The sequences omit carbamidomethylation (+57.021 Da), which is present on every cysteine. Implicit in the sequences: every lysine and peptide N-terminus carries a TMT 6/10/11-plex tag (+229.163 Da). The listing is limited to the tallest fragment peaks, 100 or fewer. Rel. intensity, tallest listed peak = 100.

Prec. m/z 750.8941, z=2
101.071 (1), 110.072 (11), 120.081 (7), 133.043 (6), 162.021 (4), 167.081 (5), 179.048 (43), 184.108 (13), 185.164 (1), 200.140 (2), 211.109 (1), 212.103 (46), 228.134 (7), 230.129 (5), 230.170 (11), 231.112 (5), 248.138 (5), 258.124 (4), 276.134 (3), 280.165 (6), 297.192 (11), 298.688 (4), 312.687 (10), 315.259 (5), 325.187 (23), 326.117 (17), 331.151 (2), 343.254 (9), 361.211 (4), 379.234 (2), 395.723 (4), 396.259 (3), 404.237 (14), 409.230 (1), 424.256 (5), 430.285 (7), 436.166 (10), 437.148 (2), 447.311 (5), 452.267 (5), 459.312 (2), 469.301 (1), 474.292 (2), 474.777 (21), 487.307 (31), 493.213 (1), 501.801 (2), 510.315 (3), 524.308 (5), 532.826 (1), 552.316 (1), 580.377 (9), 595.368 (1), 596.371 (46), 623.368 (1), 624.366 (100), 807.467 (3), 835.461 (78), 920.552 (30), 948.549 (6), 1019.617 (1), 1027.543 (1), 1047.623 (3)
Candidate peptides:
1) LSGHPNIVQFC, probability 0.99
Modifications: only the fixed ones | Chemical formula: C64[13C]4H106N17[15N]O18S | Theoretical neutral mass: 1499.7758 Da | Precursor mass error: -1.4 ppm | Share of listed intensity explained: 83% | Cleavages seen: 10 of 10 | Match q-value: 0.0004 | Protein's organism: Homo sapiens | Observed mass: 1499.774 Da | Specificity: one end was not made by the enzyme | Residues whose order the peaks leave open: none
Peak identities: imm(Q) = 101.07; imm(H) = 110.07; imm(F) = 120.08; imm(C(cam)) = 133.04; y_1 = 179.05; internal-PN-CO = 184.11; internal-NI-CO = 200.14; internal-PN = 212.10; internal-NI = 228.13; whole tag = 230.17; internal-QF-CO = 248.14; internal-QF = 276.13; a_1 = 315.26; internal-PNI = 325.19; y_2 = 326.12; b_1 = 343.25; b_5(2+) = 361.21; b_6-H2O(2+) = 409.23; internal-PNIV = 424.26; b_2 = 430.29; y_3-H2O = 436.17; y_3-NH3 = 437.15; a_3 = 459.31; b_3-H2O = 469.30; b_7(2+) = 474.78; b_3 = 487.31; b_8(2+) = 524.31; internal-PNIVQ = 552.32; a_4 = 596.37; b_4 = 624.37; a_6 = 807.47; b_6 = 835.46; a_7 = 920.55; b_7 = 948.55; a_8 = 1019.62; b_8 = 1047.62

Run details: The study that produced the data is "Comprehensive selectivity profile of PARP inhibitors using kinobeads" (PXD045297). Sample from Homo sapiens. Experimental condition: material: lysate mix of HEK293, K-562, HepG2 cells and placenta; method: kinobeads pull-down, TMT labelled. Enzyme used for proteolysis: trypsin.